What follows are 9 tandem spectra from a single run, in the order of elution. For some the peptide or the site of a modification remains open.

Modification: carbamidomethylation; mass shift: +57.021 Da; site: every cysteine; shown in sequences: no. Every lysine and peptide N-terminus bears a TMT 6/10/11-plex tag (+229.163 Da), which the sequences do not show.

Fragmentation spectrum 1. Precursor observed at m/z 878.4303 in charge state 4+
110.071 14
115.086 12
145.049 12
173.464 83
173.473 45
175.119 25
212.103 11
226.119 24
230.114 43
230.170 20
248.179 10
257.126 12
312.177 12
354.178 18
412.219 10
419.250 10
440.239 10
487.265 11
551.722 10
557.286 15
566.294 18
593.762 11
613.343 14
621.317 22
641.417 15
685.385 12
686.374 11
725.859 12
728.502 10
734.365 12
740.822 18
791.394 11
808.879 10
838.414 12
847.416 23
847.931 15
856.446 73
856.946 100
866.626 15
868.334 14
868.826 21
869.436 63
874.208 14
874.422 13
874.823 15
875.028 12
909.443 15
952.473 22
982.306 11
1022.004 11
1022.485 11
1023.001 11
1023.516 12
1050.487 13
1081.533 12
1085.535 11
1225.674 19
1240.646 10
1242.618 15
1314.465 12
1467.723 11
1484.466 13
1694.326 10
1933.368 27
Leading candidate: AQQQHYQQPQ[Deamidated]PQPQQQQQQQQQQQHR with an M+1 precursor
Chance of being right: 80%
Runners-up: AQQQHYQQPQ[Deamidated]PQ[Deamidated]PQQQQQQQQQQQHR, 5%
Protein match: Uncharacterized protein (CTHT_0047860, G0SAU9)
Fragment matches, assuming the first:
110.071 14 imm H
115.086 12 ?
145.049 12 ?
173.464 83 ?
173.473 45 ?
175.119 25 y1
212.103 11 ?
226.119 24 ?
230.114 43 ?
230.170 20 cleaved tag
248.179 10 ?
257.126 12 ?
312.177 12 y2
354.178 18 ?
412.219 10 ?
419.250 10 ?
440.239 10 y3
487.265 11 ?
551.722 10 ?
557.286 15 b7²⁺
566.294 18 ?
593.762 11 ?
613.343 14 ?
621.317 22 b8²⁺
641.417 15 ?
685.385 12 b4
686.374 11 ?
725.859 12 b10-NH3²⁺
728.502 10 ?
734.365 12 b10²⁺
740.822 18 ?
791.394 11 ?
808.879 10 ?
838.414 12 b12-NH3²⁺
847.416 23 ?
847.931 15 ?
856.446 73 ?
856.946 100 ?
866.626 15 ?
868.334 14 ?
868.826 21 ?
869.436 63 ?
874.208 14 ?
874.422 13 ?
874.823 15 ?
875.028 12 ?
909.443 15 y14²⁺
952.473 22 y7
982.306 11 ?
1022.004 11 y16²⁺
1022.485 11 ?
1023.001 11 ?
1023.516 12 b15²⁺
1050.487 13 ?
1081.533 12 ?
1085.535 11 ?
1225.674 19 ?
1240.646 10 ?
1242.618 15 ?
1314.465 12 ?
1467.723 11 b10
1484.466 13 ?
1694.326 10 ?
1933.368 27 ?

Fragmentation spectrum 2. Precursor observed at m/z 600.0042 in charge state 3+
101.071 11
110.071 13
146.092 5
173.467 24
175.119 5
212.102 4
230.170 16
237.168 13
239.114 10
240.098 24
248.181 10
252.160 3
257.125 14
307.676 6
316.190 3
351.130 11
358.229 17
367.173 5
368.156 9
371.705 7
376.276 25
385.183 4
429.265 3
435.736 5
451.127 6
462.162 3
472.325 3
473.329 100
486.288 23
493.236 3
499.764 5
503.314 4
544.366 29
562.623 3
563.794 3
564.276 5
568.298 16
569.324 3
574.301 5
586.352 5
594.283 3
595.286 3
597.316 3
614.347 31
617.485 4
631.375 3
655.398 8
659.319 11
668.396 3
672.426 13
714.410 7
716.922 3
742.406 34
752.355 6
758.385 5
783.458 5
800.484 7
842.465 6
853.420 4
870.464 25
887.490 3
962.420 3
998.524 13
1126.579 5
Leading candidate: QQQQQQQQAPK
Chance of being right: 99%
Runners-up: none close
Mods: only the fixed ones; Precursor error: +0.5 ppm; Explained intensity: 62%; Backbone bonds with an ion: 10 of 10; Specificity: one end was not made by the enzyme
Fragment matches:
101.071 11 imm Q
110.071 13 ?
146.092 5 ?
173.467 24 ?
175.119 5 ?
212.102 4 ?
230.170 16 cleaved tag
237.168 13 y2²⁺
239.114 10 ?
240.098 24 ?
248.181 10 ?
252.160 3 ?
257.125 14 internal QQ
307.676 6 ?
316.190 3 ?
351.130 11 ?
358.229 17 b1
367.173 5 ?
368.156 9 ?
371.705 7 ?
376.276 25 y1
385.183 4 internal QQQ
429.265 3 ?
435.736 5 ?
451.127 6 ?
462.162 3 ?
472.325 3 ?
473.329 100 y2
486.288 23 b2
493.236 3 ?
499.764 5 ?
503.314 4 ?
544.366 29 y3
562.623 3 ?
563.794 3 ?
564.276 5 ?
568.298 16 ?
569.324 3 ?
574.301 5 ?
586.352 5 a3
594.283 3 ?
595.286 3 ?
597.316 3 b3-NH3
614.347 31 b3
617.485 4 ?
631.375 3 ?
655.398 8 y4-NH3
659.319 11 ?
668.396 3 ?
672.426 13 y4
714.410 7 a4
716.922 3 ?
742.406 34 b4
752.355 6 ?
758.385 5 ?
783.458 5 y5-NH3
800.484 7 y5
842.465 6 a5
853.420 4 ?
870.464 25 b5
887.490 3 ?
962.420 3 ?
998.524 13 b6
1126.579 5 b7

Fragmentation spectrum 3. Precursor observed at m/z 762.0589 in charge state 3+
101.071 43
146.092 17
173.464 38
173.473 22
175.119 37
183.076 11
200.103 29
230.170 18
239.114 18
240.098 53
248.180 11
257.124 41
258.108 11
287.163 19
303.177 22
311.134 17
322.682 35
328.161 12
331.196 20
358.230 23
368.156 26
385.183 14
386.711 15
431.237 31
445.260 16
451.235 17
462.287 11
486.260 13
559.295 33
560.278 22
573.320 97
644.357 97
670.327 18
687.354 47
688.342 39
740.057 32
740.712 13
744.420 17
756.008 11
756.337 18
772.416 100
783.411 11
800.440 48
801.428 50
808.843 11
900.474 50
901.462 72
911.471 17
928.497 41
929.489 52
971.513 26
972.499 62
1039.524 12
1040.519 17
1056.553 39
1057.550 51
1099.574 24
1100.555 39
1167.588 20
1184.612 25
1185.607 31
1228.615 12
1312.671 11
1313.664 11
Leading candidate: QSQAQQAQ[Deamidated]QQQLQQQQR
Chance of being right: 50%
Runners-up: QSQAQQ[Deamidated]AQQQQLQQQQR, 35%; QSQAQQAQQQQLQQQQR with an M+1 precursor, 10%
Protein match: Transcription factor BYE1 (CTHT_0064100, G0SEK8)
Fragment matches, assuming the first:
101.071 43 imm Q
146.092 17 ?
173.464 38 ?
173.473 22 ?
175.119 37 y1
183.076 11 ?
200.103 29 internal QA
230.170 18 cleaved tag
239.114 18 ?
240.098 53 ?
248.180 11 ?
257.124 41 internal QQ
258.108 11 internal Q[Deamidated]Q
287.163 19 ?
303.177 22 y2
311.134 17 ?
322.682 35 ?
328.161 12 internal QAQ
331.196 20 ?
358.230 23 b1
368.156 26 ?
385.183 14 internal QQQ
386.711 15 ?
431.237 31 y3
445.260 16 b2
451.235 17 ?
462.287 11 ?
486.260 13 ?
559.295 33 y4
560.278 22 ?
573.320 97 b3
644.357 97 b4
670.327 18 y5-NH3
687.354 47 y5
688.342 39 ?
740.057 32 ?
740.712 13 ?
744.420 17 a5
756.008 11 ?
756.337 18 ?
772.416 100 b5
783.411 11 y6-NH3
800.440 48 y6
801.428 50 ?
808.843 11 ?
900.474 50 b6
901.462 72 ?
911.471 17 y7-NH3
928.497 41 y7
929.489 52 ?
971.513 26 b7
972.499 62 ?
1039.524 12 y8-NH3
1040.519 17 ?
1056.553 39 y8
1057.550 51 y8 13C
1099.574 24 ?
1100.555 39 b8
1167.588 20 y9-NH3
1184.612 25 y9
1185.607 31 y9 13C
1228.615 12 b9
1312.671 11 ?
1313.664 11 y10

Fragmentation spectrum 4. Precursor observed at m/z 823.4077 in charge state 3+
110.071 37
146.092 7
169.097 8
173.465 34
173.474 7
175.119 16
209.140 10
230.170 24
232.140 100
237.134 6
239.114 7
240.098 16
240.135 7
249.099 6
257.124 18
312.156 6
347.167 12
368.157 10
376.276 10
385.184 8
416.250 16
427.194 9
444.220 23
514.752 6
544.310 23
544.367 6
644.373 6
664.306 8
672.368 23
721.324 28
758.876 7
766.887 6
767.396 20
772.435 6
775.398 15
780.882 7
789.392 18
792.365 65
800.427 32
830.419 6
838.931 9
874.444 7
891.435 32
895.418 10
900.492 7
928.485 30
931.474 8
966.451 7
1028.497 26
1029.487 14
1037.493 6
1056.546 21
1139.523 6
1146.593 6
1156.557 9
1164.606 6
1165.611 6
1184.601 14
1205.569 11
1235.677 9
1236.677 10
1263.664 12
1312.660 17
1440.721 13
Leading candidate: WQQQQQQQQHVAGGYPN[Deamidated]GR
Chance of being right: 99%
Runners-up: none close
Mods: deamidation on N17; Precursor error: +2.8 ppm; Explained intensity: 73%; Backbone bonds with an ion: 18 of 18; Protein match: Eliminates the production of nonsense-containing-like protein (CTHT_0062910, G0SE91)
Fragment matches:
110.071 37 imm H
146.092 7 ?
169.097 8 ?
173.465 34 ?
173.474 7 ?
175.119 16 y1
209.140 10 internal HV-CO
230.170 24 cleaved tag
232.140 100 y2
237.134 6 internal HV
239.114 7 ?
240.098 16 ?
240.135 7 ?
249.099 6 ?
257.124 18 internal QQ
312.156 6 ?
347.167 12 y3
368.157 10 ?
376.276 10 ?
385.184 8 internal QQQ
416.250 16 b1
427.194 9 y4-NH3
444.220 23 y4
514.752 6 y10²⁺
544.310 23 b2
544.367 6 ?
644.373 6 a3
664.306 8 y6
672.368 23 b3
721.324 28 y7
758.876 7 ?
766.887 6 ?
767.396 20 ?
772.435 6 a4
775.398 15 ?
780.882 7 b10-NH3²⁺
789.392 18 b10²⁺
792.365 65 y8
800.427 32 b4
830.419 6 b11-NH3²⁺
838.931 9 b11²⁺
874.444 7 b12²⁺
891.435 32 y9
895.418 10 ?
900.492 7 a5
928.485 30 b5
931.474 8 b14²⁺
966.451 7 ?
1028.497 26 y10
1029.487 14 ?
1037.493 6 ?
1056.546 21 b6
1139.523 6 y11-NH3
1146.593 6 ?
1156.557 9 y11
1164.606 6 ?
1165.611 6 ?
1184.601 14 b7
1205.569 11 ?
1235.677 9 ?
1236.677 10 ?
1263.664 12 ?
1312.660 17 b8
1440.721 13 b9

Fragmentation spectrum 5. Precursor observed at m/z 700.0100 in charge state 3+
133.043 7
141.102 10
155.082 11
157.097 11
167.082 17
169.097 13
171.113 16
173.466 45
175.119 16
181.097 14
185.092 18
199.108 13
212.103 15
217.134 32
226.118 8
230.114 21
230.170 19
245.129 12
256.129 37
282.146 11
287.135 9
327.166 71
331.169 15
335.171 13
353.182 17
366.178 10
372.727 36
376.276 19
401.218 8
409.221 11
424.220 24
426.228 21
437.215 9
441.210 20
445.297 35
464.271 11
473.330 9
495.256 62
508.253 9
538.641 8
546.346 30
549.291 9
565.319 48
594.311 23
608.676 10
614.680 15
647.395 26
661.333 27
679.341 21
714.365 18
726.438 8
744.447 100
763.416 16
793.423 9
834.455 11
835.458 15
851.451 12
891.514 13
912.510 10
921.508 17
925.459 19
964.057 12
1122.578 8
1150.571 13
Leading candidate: TDGPGGPGGPGAPGGPGAAPGGPN
Chance of being right: 75%
Runners-up: none close
Fragment matches:
133.043 7 ?
141.102 10 ?
155.082 11 ?
157.097 11 ?
167.082 17 ?
169.097 13 ?
171.113 16 ?
173.466 45 ?
175.119 16 ?
181.097 14 ?
185.092 18 ?
199.108 13 ?
212.103 15 y2-H2O
217.134 32 ?
226.118 8 ?
230.114 21 y2
230.170 19 cleaved tag
245.129 12 ?
256.129 37 ?
282.146 11 ?
287.135 9 y3
327.166 71 ?
331.169 15 ?
335.171 13 ?
353.182 17 ?
366.178 10 ?
372.727 36 ?
376.276 19 ?
401.218 8 ?
409.221 11 ?
424.220 24 ?
426.228 21 ?
437.215 9 ?
441.210 20 y5
445.297 35 ?
464.271 11 ?
473.330 9 ?
495.256 62 ?
508.253 9 ?
538.641 8 ?
546.346 30 ?
549.291 9 ?
565.319 48 ?
594.311 23 ?
608.676 10 ?
614.680 15 ?
647.395 26 ?
661.333 27 ?
679.341 21 ?
714.365 18 b6
726.438 8 ?
744.447 100 ?
763.416 16 ?
793.423 9 ?
834.455 11 ?
835.458 15 ?
851.451 12 ?
891.514 13 ?
912.510 10 ?
921.508 17 ?
925.459 19 b9
964.057 12 ?
1122.578 8 a12
1150.571 13 b12

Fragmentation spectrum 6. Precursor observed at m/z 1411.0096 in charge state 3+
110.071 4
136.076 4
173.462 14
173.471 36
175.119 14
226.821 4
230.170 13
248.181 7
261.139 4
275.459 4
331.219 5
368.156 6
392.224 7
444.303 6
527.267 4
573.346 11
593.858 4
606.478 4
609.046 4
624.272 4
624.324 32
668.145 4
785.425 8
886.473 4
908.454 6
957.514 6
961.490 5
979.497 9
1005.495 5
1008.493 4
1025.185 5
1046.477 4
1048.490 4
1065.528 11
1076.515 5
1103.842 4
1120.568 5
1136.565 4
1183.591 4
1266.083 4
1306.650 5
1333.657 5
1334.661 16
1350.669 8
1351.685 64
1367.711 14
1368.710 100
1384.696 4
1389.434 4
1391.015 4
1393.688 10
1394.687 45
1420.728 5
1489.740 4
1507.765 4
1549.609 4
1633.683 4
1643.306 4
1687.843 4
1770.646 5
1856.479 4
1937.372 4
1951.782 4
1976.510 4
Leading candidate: TIEPDTAYGELSPSNYTQQQQQQQQQQQQPQSHR with an M+2 precursor
Chance of being right: 55%
Runners-up: TIEPDTAYGELSPSN[Deamidated]YTQQQQQQQQQQQQPQSHR with an M+1 precursor, 10%
Fragment matches, assuming the first:
110.071 4 imm H
136.076 4 imm Y
173.462 14 ?
173.471 36 ?
175.119 14 y1
226.821 4 ?
230.170 13 cleaved tag
248.181 7 ?
261.139 4 ?
275.459 4 ?
331.219 5 b1
368.156 6 ?
392.224 7 ?
444.303 6 b2
527.267 4 y4
573.346 11 b3
593.858 4 ?
606.478 4 ?
609.046 4 ?
624.272 4 ?
624.324 32 y5
668.145 4 ?
785.425 8 b5
886.473 4 b6
908.454 6 ?
957.514 6 b7
961.490 5 ?
979.497 9 ?
1005.495 5 ?
1008.493 4 y8
1025.185 5 ?
1046.477 4 ?
1048.490 4 ?
1065.528 11 ?
1076.515 5 ?
1103.842 4 ?
1120.568 5 b8
1136.565 4 y9
1183.591 4 ?
1266.083 4 ?
1306.650 5 b10
1333.657 5 ?
1334.661 16 ?
1350.669 8 ?
1351.685 64 ?
1367.711 14 ?
1368.710 100 ?
1384.696 4 ?
1389.434 4 ?
1391.015 4 ?
1393.688 10 ?
1394.687 45 ?
1420.728 5 ?
1489.740 4 ?
1507.765 4 ?
1549.609 4 ?
1633.683 4 ?
1643.306 4 ?
1687.843 4 ?
1770.646 5 ?
1856.479 4 ?
1937.372 4 ?
1951.782 4 ?
1976.510 4 ?

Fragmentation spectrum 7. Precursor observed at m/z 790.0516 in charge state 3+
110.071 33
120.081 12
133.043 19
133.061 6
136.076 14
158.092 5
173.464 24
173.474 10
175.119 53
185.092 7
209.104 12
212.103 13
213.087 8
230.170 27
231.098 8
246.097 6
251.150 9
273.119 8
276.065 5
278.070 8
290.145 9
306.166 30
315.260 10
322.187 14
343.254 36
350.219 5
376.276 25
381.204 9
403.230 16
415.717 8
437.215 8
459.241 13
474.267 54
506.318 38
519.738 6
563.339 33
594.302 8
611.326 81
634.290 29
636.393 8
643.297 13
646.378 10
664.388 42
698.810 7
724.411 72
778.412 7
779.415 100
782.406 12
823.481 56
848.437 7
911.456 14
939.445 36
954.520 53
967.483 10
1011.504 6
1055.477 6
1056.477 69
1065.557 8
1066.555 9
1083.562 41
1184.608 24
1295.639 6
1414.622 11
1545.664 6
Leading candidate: LYGTDCNQTEMVIHAIDR with an M+3 precursor
Chance of being right: 50%
Runners-up: LYGTDCN[Deamidated]QTEMVIHAIDR with an M+2 precursor, 30%; LYGTDCNQ[Deamidated]TEMVIHAIDR with an M+2 precursor, 15%
Protein match: glucan endo-1,3-beta-D-glucosidase (CTHT_0003990, G0RZS2)
Fragment matches, assuming the first:
110.071 33 imm H
120.081 12 ?
133.043 19 imm C(cam)
133.061 6 ?
136.076 14 imm Y
158.092 5 y1-NH3
173.464 24 ?
173.474 10 ?
175.119 53 y1
185.092 7 ?
209.104 12 internal HA
212.103 13 ?
213.087 8 internal TE-H2O
230.170 27 cleaved tag
231.098 8 internal TE
246.097 6 ?
251.150 9 internal IH
273.119 8 y2-NH3
276.065 5 internal DC
278.070 8 ?
290.145 9 y2
306.166 30 y5²⁺
315.260 10 a1
322.187 14 internal IHA
343.254 36 b1
350.219 5 internal VIH
376.276 25 ?
381.204 9 ?
403.230 16 y3
415.717 8 ?
437.215 8 internal HAID
459.241 13 ?
474.267 54 y4
506.318 38 b2
519.738 6 ?
563.339 33 b3
594.302 8 y5-NH3
611.326 81 y5
634.290 29 ?
636.393 8 a4
643.297 13 ?
646.378 10 b4-H2O
664.388 42 b4
698.810 7 ?
724.411 72 y6
778.412 7 ?
779.415 100 b5
782.406 12 ?
823.481 56 y7
848.437 7 ?
911.456 14 a6
939.445 36 b6
954.520 53 y8
967.483 10 ?
1011.504 6 ?
1055.477 6 ?
1056.477 69 ?
1065.557 8 y9-H2O
1066.555 9 y9-H2O 13C
1083.562 41 y9
1184.608 24 y10
1295.639 6 y11-NH3
1414.622 11 ?
1545.664 6 ?

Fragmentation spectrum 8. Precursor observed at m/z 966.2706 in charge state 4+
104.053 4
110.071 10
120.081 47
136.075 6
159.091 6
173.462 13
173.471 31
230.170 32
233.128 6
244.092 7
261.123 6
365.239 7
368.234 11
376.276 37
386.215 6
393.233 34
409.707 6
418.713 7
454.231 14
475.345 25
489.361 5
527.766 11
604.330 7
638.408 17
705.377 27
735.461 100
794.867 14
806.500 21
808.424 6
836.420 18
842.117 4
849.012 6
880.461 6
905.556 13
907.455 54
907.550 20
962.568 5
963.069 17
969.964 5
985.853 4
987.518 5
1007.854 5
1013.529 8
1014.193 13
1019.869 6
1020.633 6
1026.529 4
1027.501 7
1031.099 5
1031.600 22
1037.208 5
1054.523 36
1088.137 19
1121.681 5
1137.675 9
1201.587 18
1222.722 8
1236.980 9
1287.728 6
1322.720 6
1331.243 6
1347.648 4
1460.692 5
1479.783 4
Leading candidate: YPNTMAFFSGNEVIHDLKN[Deamidated]TTLTAPYVK with an M+2 precursor
Chance of being right: 35%
Runners-up: YPNTMAFFSGN[Deamidated]EVIHDLKNTTLTAPYVK with an M+2 precursor, 25%; YPNTMAFFSGNEVIHDLKNTTLTAPYVK with an M+3 precursor, 25%
Protein match: 1,3-beta-glucanosyltransferase (CTHT_0035460, G0S6S8)
Fragment matches, assuming the first:
104.053 4 imm M
110.071 10 imm H
120.081 47 imm F
136.075 6 imm Y
159.091 6 ?
173.462 13 ?
173.471 31 ?
230.170 32 cleaved tag
233.128 6 internal PY-CO
244.092 7 internal NE
261.123 6 internal PY
365.239 7 a1
368.234 11 y4²⁺
376.276 37 y1
386.215 6 ?
393.233 34 b1
409.707 6 ?
418.713 7 ?
454.231 14 ?
475.345 25 y2
489.361 5 ?
527.766 11 ?
604.330 7 b3
638.408 17 y3
705.377 27 b4
735.461 100 y4
794.867 14 ?
806.500 21 y5
808.424 6 a5
836.420 18 b5
842.117 4 ?
849.012 6 ?
880.461 6 ?
905.556 13 ?
907.455 54 b6
907.550 20 y6
962.568 5 ?
963.069 17 ?
969.964 5 ?
985.853 4 ?
987.518 5 ?
1007.854 5 ?
1013.529 8 ?
1014.193 13 ?
1019.869 6 ?
1020.633 6 y7
1026.529 4 a7
1027.501 7 ?
1031.099 5 ?
1031.600 22 ?
1037.208 5 ?
1054.523 36 b7
1088.137 19 ?
1121.681 5 y8
1137.675 9 ?
1201.587 18 b8
1222.722 8 y9
1236.980 9 ?
1287.728 6 ?
1322.720 6 ?
1331.243 6 ?
1347.648 4 ?
1460.692 5 ?
1479.783 4 ?

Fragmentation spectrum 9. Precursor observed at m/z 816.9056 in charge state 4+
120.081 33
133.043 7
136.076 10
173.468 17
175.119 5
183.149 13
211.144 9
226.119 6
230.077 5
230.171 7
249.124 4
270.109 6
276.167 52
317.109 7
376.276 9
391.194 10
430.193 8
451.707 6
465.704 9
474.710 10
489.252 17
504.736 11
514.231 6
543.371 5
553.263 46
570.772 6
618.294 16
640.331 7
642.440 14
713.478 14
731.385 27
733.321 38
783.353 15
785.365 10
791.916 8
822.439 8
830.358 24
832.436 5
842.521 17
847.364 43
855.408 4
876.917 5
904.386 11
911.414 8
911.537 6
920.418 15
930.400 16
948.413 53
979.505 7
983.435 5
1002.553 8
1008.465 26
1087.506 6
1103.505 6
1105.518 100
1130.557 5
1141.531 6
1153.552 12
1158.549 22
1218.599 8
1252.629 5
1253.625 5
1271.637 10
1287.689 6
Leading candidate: GSDEDNTPILSNDVTFLLPPQ[Deamidated]GFANDTR with an M+1 precursor
Chance of being right: 50%
Runners-up: GSDEDNTPILSN[Deamidated]DVTFLLPPQGFANDTR with an M+1 precursor, 20%; GSDEDNTPILSN[Deamidated]DVTFLLPPQGFAN[Deamidated]DTR, 15%
Protein match: Serine-type endopeptidase-like protein (CTHT_0039850, G0S8P3)
Fragment matches, assuming the first:
120.081 33 imm F
133.043 7 ?
136.076 10 ?
173.468 17 ?
175.119 5 y1
183.149 13 ?
211.144 9 ?
226.119 6 ?
230.077 5 ?
230.171 7 cleaved tag
249.124 4 ?
270.109 6 ?
276.167 52 y2
317.109 7 internal SND
376.276 9 ?
391.194 10 y3
430.193 8 internal LSND
451.707 6 ?
465.704 9 ?
474.710 10 ?
489.252 17 b3
504.736 11 ?
514.231 6 ?
543.371 5 ?
553.263 46 ?
570.772 6 ?
618.294 16 b4
640.331 7 internal PILSND
642.440 14 ?
713.478 14 ?
731.385 27 ?
733.321 38 b5
783.353 15 ?
785.365 10 ?
791.916 8 ?
822.439 8 ?
830.358 24 ?
832.436 5 ?
842.521 17 ?
847.364 43 b6
855.408 4 ?
876.917 5 ?
904.386 11 ?
911.414 8 ?
911.537 6 ?
920.418 15 a7
930.400 16 b7-H2O
948.413 53 b7
979.505 7 ?
983.435 5 ?
1002.553 8 ?
1008.465 26 ?
1087.506 6 ?
1103.505 6 y10
1105.518 100 ?
1130.557 5 a9
1141.531 6 b9-NH3
1153.552 12 ?
1158.549 22 b9
1218.599 8 ?
1252.629 5 ?
1253.625 5 b10-H2O
1271.637 10 b10
1287.689 6 ?

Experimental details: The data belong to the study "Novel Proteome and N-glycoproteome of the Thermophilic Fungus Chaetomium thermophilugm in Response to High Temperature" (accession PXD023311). Species of origin: Thermochaetoides thermophila. Experimental condition: strain: CGMCC 3.17990; material: mycelium; medium: CCM medium; time: 3 days growth; temperature: 30, 50 and 55 °C mixed in one TMT set; fraction: 3. Digest: trypsin. How were the spectra acquired? On Q Exactive Plus, using HCD.